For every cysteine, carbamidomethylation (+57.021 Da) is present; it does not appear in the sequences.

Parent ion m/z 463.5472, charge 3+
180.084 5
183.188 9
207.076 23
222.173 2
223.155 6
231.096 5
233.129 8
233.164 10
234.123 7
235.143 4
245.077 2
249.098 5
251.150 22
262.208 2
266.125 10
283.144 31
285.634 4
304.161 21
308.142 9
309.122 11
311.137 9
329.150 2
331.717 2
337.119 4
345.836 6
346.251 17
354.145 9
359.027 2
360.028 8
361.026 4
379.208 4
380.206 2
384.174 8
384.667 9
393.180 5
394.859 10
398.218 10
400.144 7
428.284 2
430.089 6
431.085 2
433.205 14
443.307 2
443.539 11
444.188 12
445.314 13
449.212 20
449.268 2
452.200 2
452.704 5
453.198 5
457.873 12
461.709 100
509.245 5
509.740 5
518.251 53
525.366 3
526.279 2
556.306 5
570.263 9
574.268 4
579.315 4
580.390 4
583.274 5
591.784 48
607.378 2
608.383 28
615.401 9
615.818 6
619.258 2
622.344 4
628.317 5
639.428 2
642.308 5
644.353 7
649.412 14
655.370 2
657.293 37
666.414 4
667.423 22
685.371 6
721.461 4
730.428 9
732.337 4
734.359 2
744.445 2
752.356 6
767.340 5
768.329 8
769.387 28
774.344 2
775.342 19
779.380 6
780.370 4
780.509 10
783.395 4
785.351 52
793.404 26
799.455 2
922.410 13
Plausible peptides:
#1 [+43.0058]-YFLHQSHEER (confidence 0.99)
Modifications: carbamylation on the N-terminus | Elemental formula: C61H85N19O19 | Calculated monoisotopic mass: 1387.6269 Da | Mass error: -5.1 ppm | Intensity explained: 54% | Bonds covered: 8 of 9 | From protein: Ferritin heavy chain (FTH1, P02794) | Species: Homo sapiens | Order not shown by the fragments: E9-R10
Marked peaks: 461.709 (y7++) | 518.251 (y8++) | 785.351 (y6) | 591.784 (y9++) | 657.293 (y5) | 207.076 (b1) | 251.150 (int. LH) | 304.161 (y2) | 449.212 (b3-H2O) | 433.205 (y3) | 922.410 (y7) | 457.873 (precursor-NH3+++) | 266.125 (int. HQ) | 398.218 (int. FLH) | 394.859 (y9+++) | 384.667 (y6-NH3++) | 570.263 (y4) | 308.142 (y7+++) | 354.145 (b2) | 384.174 (y6-H2O++) | 768.329 (y6-NH3) | 345.836 (y8+++) | 223.155 (int. LH-CO) | 509.245 (y8-H2O++) | 393.180 (y6++) | 452.704 (y7-H2O++) | 767.340 (y6-H2O) | 453.198 (y7-NH3++) | 509.740 (y8-NH3++) | 583.274 (y9-NH3++) | 379.208 (int. LHQ) | 285.634 (y4++) | 732.337 (b5) | 329.150 (y5++) | 526.279 (int. FLHQ)

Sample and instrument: The sample was obtained from Homo sapiens. Conditions of this sample: strain: BT-474; material: cultured breast cancer cells; extract: full proteome, hydrophilic strong anion exchange fractionation; fraction: 20. Peptides were generated by digestion with trypsin. Fragmentation technique: HCD.